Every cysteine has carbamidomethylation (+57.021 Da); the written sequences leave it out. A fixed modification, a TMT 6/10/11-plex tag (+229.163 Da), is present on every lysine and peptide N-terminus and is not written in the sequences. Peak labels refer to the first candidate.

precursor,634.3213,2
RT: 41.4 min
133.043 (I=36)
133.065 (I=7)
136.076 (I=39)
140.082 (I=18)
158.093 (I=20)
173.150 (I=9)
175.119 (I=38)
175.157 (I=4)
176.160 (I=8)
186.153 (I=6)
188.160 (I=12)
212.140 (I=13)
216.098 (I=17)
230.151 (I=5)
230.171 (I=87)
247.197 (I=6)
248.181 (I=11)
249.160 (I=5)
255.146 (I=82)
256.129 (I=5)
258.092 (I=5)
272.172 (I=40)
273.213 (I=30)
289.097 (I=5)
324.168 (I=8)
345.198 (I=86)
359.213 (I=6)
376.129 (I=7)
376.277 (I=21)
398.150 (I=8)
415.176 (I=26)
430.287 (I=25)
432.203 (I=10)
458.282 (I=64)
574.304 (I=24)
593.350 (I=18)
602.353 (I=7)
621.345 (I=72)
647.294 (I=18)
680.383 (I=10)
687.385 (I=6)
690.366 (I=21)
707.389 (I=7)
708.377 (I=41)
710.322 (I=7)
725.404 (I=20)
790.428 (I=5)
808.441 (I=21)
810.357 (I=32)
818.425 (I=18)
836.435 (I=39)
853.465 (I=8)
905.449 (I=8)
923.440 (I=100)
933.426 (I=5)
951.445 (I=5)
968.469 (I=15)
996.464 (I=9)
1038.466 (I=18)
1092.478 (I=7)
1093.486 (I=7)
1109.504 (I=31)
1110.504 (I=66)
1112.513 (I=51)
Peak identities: y1 175.119, y2 272.172, y3 432.203, y5 647.294, y6 810.357, y7 923.440, b1 345.198, b2 458.282, b3 621.345, b4 708.377, b5 836.435, b6 996.464, y1-NH3 158.093, y2-NH3 255.146, y3-NH3 415.176, b4-H2O 690.366, b5-H2O 818.425, a2 430.287, a3 593.350, a4 680.383, a5 808.441, a6 968.469, SQ internal 216.098, CP internal 258.092, QC internal 289.097, SQC internal 376.129, C(cam) immonium 133.043, Y immonium 136.076, cleaved tag 230.171
Potential peptides:
1. DLYSQCPR [almost certain]
Molecular formula: C51[13C]4H87N14[15N]O17S | Calculated monoisotopic mass: 1266.6230 Da | Mass error: +4.0 ppm | Cleavages seen: 7 of 7 | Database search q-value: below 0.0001 | Protein match: Prickle-like protein 2 (Prickle2, Q80Y24) | Organism: Mus musculus

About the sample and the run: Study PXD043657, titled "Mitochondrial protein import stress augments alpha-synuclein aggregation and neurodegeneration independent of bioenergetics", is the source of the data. The sample is from Mus musculus. Experimental condition: material: spinal cord, Triton X-100 insoluble fraction; extract: 0.5% Triton X-100 insoluble fraction. Proteins were proteolysed with trypsin. MS used: Orbitrap Fusion Lumos.